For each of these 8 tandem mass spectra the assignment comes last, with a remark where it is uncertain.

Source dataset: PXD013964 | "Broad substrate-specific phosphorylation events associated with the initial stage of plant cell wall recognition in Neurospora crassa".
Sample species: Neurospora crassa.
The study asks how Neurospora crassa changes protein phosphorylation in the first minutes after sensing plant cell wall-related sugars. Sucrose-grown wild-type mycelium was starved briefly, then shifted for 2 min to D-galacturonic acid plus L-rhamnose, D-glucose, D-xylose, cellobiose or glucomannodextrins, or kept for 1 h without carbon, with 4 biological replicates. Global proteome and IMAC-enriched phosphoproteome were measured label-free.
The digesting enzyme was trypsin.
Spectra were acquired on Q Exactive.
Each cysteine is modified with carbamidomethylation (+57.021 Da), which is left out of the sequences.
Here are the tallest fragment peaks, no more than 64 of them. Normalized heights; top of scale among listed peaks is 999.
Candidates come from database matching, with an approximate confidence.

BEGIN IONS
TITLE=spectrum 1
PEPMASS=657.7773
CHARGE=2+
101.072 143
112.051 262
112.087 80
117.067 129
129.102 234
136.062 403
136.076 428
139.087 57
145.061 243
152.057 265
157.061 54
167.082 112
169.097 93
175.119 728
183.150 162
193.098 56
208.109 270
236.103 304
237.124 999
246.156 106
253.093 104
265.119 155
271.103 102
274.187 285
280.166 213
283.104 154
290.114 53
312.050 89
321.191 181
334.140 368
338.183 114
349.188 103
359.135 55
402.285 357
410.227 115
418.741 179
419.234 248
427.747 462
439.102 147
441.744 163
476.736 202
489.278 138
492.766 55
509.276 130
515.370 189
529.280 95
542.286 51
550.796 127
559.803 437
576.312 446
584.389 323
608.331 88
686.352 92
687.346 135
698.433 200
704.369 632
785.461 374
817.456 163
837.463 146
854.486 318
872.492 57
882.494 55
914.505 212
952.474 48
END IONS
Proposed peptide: TYS[+79.9663]SNS[+79.9663]IKVR
Reliability: 0.98
Precursor error: -1.3 ppm; Observed mass: 1313.540 Da; Order not fixed by the main ion series: T1-Y2, S3-S6
Assignments: 112.09 is immonium R-NH3 | 136.08 is immonium Y | 175.12 is y1 | 237.12 is a2 | 265.12 is b2 | 274.19 is y2 | 334.14 is b3-H3PO4 | 402.29 is y3 | 476.74 is y8-H3PO4++ | 515.37 is y4 | 584.39 is y5-H3PO4 | 698.43 is y6-H3PO4 | 785.46 is y7-H3PO4 | 952.47 is y8-H3PO4

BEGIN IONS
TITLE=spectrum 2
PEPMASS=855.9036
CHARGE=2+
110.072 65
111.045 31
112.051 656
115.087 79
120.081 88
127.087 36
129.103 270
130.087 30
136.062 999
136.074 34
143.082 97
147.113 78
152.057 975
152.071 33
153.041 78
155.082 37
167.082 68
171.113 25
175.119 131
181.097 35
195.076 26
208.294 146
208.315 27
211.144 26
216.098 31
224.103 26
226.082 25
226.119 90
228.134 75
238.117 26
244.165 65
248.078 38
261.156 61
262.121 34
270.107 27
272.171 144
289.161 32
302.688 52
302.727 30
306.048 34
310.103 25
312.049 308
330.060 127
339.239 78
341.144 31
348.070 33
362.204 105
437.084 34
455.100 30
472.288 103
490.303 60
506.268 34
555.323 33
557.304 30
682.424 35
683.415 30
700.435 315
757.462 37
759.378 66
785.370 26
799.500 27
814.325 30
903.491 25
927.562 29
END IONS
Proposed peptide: AAESET[+79.9663]DGAVPLKTNK
Reliability: 0.65
Other candidates: AAES[+79.9663]ETDGAVPLKTNK (0.35)
Too few site-determining ions to place the modification firmly.
Observed mass: 1709.793 Da
Assignments, assuming the first: 115.09 is a2 | 129.10 is y1-H2O | 130.09 is y1-NH3 | 143.08 is b2 | 147.11 is y1 | 261.16 is y2 | 341.14 is b4-H2O | 362.20 is y3 | 472.29 is y4-H2O | 490.30 is y4 | 682.42 is y6-H2O | 683.42 is y6-NH3 | 700.44 is y6 | 799.50 is y7 | 814.33 is b9-H3PO4 | 927.56 is y9

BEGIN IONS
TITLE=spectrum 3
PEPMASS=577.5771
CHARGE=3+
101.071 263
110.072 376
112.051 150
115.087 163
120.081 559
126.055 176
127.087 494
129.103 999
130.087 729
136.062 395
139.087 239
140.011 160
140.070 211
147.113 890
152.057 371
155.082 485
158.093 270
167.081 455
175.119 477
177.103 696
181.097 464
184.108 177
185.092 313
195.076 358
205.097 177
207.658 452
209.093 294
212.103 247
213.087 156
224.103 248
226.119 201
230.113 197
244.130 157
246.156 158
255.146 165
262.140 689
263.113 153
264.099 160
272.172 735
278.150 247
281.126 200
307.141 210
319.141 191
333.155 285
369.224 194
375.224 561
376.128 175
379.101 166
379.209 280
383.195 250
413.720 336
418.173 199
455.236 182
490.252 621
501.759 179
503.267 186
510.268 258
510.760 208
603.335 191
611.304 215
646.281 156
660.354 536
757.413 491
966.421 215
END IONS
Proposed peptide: GFNAPPT[+79.9663]PTHDDEPR
Reliability: 0.85
Other candidates: another sequence or form (0.15)
Precursor error: -0.1 ppm; Observed mass: 1729.709 Da; Order not fixed by the main ion series: G1-F2, A4-T7, P8-E13
Assignments: 110.07 is immonium H | 120.08 is immonium F | 158.09 is y1-NH3 | 175.12 is y1 | 177.10 is a2 | 205.10 is b2 | 255.15 is y2-NH3 | 272.17 is y2 | 319.14 is b3 | 966.42 is y8

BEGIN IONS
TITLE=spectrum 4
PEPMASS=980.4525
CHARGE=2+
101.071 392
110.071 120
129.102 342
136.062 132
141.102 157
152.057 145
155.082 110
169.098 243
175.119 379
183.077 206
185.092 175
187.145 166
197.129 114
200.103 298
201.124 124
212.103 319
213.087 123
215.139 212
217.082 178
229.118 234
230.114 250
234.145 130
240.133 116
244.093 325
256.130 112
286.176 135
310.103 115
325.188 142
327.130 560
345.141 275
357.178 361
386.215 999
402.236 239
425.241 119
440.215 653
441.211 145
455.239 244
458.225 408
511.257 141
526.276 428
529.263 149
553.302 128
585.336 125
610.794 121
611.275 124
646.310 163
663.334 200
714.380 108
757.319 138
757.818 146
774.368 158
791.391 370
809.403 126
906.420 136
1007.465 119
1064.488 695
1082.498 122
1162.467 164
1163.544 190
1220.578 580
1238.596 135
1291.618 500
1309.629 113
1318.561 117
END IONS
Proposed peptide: IDQTLAGVGTDQHAS[+79.9663]PNR
Reliability: 0.99
Precursor error: +2.9 ppm; Observed mass: 1958.890 Da; Order not fixed by the main ion series: I1-D2, L5-A6, G7-V8, G9-S15, P16-N17
Assignments: 101.07 is immonium Q | 110.07 is immonium H | 175.12 is y1 | 187.15 is internal TL-CO | 197.13 is internal TL-H2O | 201.12 is a2 | 212.10 is internal PN | 215.14 is internal TL | 217.08 is internal TD | 229.12 is b2 | 230.11 is internal QT | 244.09 is internal DQ | 286.18 is internal TLA | 327.13 is internal DQT-H2O | 345.14 is internal DQT | 357.18 is b3 | 386.22 is y3 | 440.22 is b4-H2O | 455.24 is y4-H3PO4 | 458.23 is b4 | 526.28 is y5-H3PO4 | 553.30 is b5-H2O | 610.79 is y12-H3PO4++ | 646.31 is y13-H3PO4++ | 663.33 is y6-H3PO4 | 791.39 is y7-H3PO4 | 906.42 is y8-H3PO4 | 1007.47 is y9-H3PO4 | 1064.49 is y10-H3PO4 | 1162.47 is y10 | 1163.54 is y11-H3PO4 | 1220.58 is y12-H3PO4 | 1291.62 is y13-H3PO4 | 1318.56 is y12

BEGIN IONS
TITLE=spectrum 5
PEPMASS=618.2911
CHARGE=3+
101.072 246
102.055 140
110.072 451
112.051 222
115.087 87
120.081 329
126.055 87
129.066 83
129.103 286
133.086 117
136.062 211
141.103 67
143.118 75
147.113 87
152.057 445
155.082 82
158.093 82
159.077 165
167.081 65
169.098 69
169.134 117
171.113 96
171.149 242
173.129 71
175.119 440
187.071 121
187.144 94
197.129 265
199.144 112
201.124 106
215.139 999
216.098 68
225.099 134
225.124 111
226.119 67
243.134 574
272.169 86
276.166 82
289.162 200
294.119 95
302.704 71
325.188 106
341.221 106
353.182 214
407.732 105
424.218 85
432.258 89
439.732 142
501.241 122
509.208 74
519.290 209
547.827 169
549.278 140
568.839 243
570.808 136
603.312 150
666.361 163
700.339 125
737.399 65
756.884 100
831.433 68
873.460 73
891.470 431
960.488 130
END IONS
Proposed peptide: IELSQSHS[+79.9663]PGAFSASVR
Reliability: 0.99
Precursor error: -0.1 ppm; Observed mass: 1851.851 Da; Order not fixed by the main ion series: I1-E2, L3-S8, P9-G10, A14-V16
Assignments: 101.07 is immonium Q | 102.06 is immonium E | 110.07 is immonium H | 120.08 is immonium F | 129.07 is internal GA | 155.08 is internal PG | 158.09 is y1-NH3 | 159.08 is internal SA | 173.13 is internal LS-CO | 175.12 is y1 | 201.12 is internal LS | 215.14 is a2 | 216.10 is internal SQ | 225.10 is internal SH | 225.12 is b2-H2O | 226.12 is internal PGA | 243.13 is b2 | 432.26 is y4 | 519.29 is y5 | 549.28 is y11-H3PO4++ | 666.36 is y6 | 700.34 is y14-H3PO4++ | 737.40 is y7 | 756.88 is y15-H3PO4++ | 873.46 is y9-H2O | 891.47 is y9 | 960.49 is y10-H3PO4

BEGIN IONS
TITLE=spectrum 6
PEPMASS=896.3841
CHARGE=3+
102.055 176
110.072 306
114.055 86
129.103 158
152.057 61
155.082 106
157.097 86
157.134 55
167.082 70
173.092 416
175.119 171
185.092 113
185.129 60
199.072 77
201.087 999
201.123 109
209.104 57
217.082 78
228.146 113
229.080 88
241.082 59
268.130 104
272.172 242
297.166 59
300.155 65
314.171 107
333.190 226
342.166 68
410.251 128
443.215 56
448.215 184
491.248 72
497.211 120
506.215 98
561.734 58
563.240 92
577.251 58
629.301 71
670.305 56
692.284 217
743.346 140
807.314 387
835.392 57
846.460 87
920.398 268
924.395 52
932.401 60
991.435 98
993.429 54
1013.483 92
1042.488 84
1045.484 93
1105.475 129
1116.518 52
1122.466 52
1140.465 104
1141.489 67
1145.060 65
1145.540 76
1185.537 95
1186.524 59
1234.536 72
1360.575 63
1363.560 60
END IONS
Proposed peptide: RAS[+79.9663]LSTNNSELAEENAIDEDDSAR
Reliability: 0.95
Precursor error: -1.9 ppm; Observed mass: 2686.130 Da; Order not fixed by the main ion series: R1-A2, S3-N8, L11-A12, S22-A23
Assignments: 102.06 is immonium E | 175.12 is y1 | 228.15 is b2 | 297.17 is b3-H3PO4 | 300.16 is internal AID | 314.17 is internal ELA | 333.19 is y3 | 410.25 is b4-H3PO4 | 443.22 is internal ELAE | 448.22 is y4 | 497.21 is b9-H2O++ | 506.22 is b9++ | 561.73 is b10-H2O++ | 563.24 is y5 | 577.25 is b5-H2O | 692.28 is y6 | 807.31 is y7 | 835.39 is b16-H3PO4++ | 920.40 is y8 | 924.40 is b8 | 932.40 is b17-NH3++ | 991.44 is y9 | 1042.49 is b10-H3PO4 | 1105.48 is y10 | 1122.47 is b10-H2O | 1140.47 is b10 | 1363.56 is y12

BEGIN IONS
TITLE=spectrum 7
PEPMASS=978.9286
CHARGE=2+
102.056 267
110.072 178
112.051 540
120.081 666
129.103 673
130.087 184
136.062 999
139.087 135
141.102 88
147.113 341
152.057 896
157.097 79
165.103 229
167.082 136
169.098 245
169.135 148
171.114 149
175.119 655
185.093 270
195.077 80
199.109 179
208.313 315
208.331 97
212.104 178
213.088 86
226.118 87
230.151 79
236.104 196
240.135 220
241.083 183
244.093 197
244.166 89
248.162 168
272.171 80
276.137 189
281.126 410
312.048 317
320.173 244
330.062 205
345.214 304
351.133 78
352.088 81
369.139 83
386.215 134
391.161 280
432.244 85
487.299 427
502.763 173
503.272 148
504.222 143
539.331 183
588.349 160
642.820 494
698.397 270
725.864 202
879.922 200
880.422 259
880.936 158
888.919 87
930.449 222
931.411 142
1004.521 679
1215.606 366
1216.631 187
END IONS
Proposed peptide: FQDPSS[+79.9663]PNPSTMTPSKR
Reliability: 0.95
Precursor error: -1.1 ppm; Observed mass: 1955.843 Da; Order not fixed by the main ion series: F1-Q2, P4-S6, P7-N8, P9-M12, P14-K16
Assignments: 120.08 is immonium F | 175.12 is y1 | 276.14 is b2 | 352.09 is internal PSS[+79.9663] | 391.16 is b3 | 487.30 is y4 | 502.76 is y9++ | 588.35 is y5 | 642.82 is y12-H3PO4++ | 1004.52 is y9 | 1215.61 is y11

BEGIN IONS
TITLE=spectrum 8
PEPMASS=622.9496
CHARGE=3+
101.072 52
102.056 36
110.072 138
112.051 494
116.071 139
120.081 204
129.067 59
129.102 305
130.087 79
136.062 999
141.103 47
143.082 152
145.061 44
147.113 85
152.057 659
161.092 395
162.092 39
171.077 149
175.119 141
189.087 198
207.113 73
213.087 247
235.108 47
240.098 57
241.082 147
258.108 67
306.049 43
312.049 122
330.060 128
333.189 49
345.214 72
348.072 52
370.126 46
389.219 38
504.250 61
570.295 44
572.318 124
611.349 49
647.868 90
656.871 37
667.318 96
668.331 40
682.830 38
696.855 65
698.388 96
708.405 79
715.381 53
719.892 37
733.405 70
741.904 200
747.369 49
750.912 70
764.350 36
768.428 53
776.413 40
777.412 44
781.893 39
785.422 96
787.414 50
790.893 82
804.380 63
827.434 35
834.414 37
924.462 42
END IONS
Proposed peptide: TSSTSITRS[+79.9663]PTRS[+79.9663]PTK
Reliability: 0.35
Other candidates: TSSTS[+79.9663]ITRSPTRS[+79.9663]PTK (0.15); TSST[+79.9663]SITRSPTRS[+79.9663]PTK (0.05); TSSTS[+79.9663]ITRS[+79.9663]PTRSPTK (0.05); another sequence or form (0.40)
Too few site-determining ions to place the modification firmly.
Observed mass: 1865.827 Da
Assignments, assuming the first: 116.07 is y2-NH3++ | 129.10 is y1-H2O | 130.09 is y1-NH3 | 147.11 is y1 | 161.09 is a2 | 171.08 is b2-H2O | 189.09 is b2 | 258.11 is b3-H2O | 345.21 is y3 | 696.86 is y12-H3PO4++ | 747.37 is y13-H3PO4++ | 768.43 is y7-H3PO4 | 790.89 is y14-H3PO4++ | 834.41 is y15-H3PO4++